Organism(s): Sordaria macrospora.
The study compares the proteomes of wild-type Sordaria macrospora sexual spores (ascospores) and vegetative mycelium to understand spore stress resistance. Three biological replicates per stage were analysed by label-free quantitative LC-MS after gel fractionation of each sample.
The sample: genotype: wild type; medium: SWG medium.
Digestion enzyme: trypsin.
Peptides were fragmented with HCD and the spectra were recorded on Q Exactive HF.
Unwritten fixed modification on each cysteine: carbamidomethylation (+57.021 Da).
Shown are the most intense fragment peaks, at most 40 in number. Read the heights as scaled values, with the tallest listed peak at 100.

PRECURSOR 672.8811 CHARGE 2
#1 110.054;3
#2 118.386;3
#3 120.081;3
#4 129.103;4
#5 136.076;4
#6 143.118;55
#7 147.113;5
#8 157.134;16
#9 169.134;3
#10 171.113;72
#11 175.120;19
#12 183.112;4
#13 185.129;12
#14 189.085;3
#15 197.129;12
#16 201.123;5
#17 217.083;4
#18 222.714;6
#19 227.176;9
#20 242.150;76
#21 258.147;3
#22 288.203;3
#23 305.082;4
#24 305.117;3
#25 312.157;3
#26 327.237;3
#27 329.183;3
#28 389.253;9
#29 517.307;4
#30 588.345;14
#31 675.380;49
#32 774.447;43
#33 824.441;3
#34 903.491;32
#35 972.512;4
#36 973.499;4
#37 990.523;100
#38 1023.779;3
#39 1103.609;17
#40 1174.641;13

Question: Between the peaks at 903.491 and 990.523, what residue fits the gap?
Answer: The residue mass of serine (S) is 87.032, which matches the gap of 87.032.

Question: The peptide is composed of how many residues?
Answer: A total of 13 residues.

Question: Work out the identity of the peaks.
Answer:
y9 990.523
b3 242.150
b2 171.113
a2 143.118
y6 675.380
y7 774.447
y8 903.491
y1 175.120
y10 1103.609
internal IA-CO 157.134
y5 588.345
y11 1174.641
internal IA 185.129
y3 389.253
internal LS 201.123
internal LS-H2O 183.112
y4 517.307
y9-NH3 973.499
internal SE 217.083
y9-H2O 972.512
internal VSA 258.147
y2 288.203
internal SE-CO 189.085

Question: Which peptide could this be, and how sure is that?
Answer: GIALSEVSAQTIR
How sure: high, 99%